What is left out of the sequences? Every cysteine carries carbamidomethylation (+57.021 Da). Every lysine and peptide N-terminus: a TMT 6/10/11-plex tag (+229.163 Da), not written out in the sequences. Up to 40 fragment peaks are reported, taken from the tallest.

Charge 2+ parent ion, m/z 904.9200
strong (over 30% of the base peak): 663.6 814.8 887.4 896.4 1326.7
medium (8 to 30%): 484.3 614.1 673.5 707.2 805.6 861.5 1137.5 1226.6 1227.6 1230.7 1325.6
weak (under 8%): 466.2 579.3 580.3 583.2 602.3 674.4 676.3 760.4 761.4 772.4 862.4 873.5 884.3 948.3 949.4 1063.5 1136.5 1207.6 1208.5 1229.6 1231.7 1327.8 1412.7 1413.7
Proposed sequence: EGSVASTSDYVSQSY (firm, 99%)
Formula: C74[13C]4H118N17[15N]O31; Theoretical neutral mass: 1807.8315 Da; Mass error: -3.3 ppm; Matched intensity: 24%; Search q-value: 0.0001; Neutral mass: 1807.825 Da; Residues the ladder does not order: E1-V4, T7-D9, Q13-Y15
Marked peaks: [(466.2, "y4-H2O"), (484.3, "y4"), (583.2, "y5"), (602.3, "b4"), (673.5, "b5"), (674.4, "b5 M+1"), (760.4, "b6"), (861.5, "y7 or b7"), (1063.5, "b9"), (1136.5, "y10"), (1207.6, "y11"), (1208.5, "b10-H2O"), (1226.6, "b10"), (1325.6, "b11"), (1412.7, "b12")]

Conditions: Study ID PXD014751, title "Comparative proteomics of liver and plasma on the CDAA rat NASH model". Source organism: Rattus norvegicus. Enzymatic digestion was performed using trypsin. Setup: Orbitrap Fusion Lumos, CID. Fragment tolerance: 0.5 m/z.